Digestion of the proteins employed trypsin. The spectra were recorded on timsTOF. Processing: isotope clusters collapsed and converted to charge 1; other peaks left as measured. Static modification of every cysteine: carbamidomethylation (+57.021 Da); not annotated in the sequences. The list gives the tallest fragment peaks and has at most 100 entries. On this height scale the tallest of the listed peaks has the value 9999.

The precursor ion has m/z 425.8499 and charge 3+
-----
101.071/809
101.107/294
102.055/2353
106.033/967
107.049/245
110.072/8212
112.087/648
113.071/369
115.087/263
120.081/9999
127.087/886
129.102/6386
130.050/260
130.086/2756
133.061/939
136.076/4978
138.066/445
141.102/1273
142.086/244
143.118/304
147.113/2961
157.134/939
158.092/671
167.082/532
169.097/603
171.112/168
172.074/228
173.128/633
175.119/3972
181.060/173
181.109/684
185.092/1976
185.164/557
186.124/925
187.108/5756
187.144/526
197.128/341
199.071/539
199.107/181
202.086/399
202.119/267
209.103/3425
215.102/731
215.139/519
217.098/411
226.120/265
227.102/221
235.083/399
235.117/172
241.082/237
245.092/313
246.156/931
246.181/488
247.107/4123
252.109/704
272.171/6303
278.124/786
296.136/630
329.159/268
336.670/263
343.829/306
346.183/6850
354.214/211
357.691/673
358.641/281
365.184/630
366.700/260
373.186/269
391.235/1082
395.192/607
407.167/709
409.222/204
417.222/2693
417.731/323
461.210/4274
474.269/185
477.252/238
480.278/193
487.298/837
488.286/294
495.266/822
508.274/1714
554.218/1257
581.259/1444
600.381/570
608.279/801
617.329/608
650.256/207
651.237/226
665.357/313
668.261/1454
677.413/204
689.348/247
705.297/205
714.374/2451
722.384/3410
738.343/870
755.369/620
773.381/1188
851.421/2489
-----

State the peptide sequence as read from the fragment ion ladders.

The neutral mass of the precursor (m/z 425.8499, 3+) is 1274.528 Da.

y ladder from the C-terminus, baseline water + proton = 19.018:
y1 175.119: +156.101 = R
y3 346.183: +171.064 = possibly G + N (order not shown)
y4 461.210: +115.027 = D
y5 608.279: +147.069 = F
MH+ - last y ion: 667.26 = a gap, not read here

b fragments, read from the N-terminus, starting with one proton (1.007):
b2 209.103: +208.096 = possibly A + H (order not shown)
b3 296.136: +87.033 = S
b5 554.218: +258.082 = maybe E + E
b6 668.261: +114.043 = N

Putting the steps together: <208.096>S<258.082>NFD<171.064>R. This is not a full sequence.

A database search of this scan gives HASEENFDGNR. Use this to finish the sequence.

208.096 = HA (calculated 208.096)
258.082 = EE (calculated 258.085)
171.064 = GN (calculated 171.064)
Peptide mass: 1274.528 Da (calculated).

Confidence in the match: 0.99
Peak annotations: 120.081 imm F; 110.072 imm H; 346.183 y3; 461.210 y4; 175.119 y1; 209.103 b2; 102.055 imm E; 668.261 b6; 554.218 b5; 608.279 y5; 278.124 b3-H2O; 407.167 b4-H2O; 181.109 a2; 158.092 y1-NH3; 112.087 imm R-NH3; 296.136 b3; 329.159 y3-NH3; 651.237 b6-NH3; 650.256 b6-H2O; 705.297 y6-NH3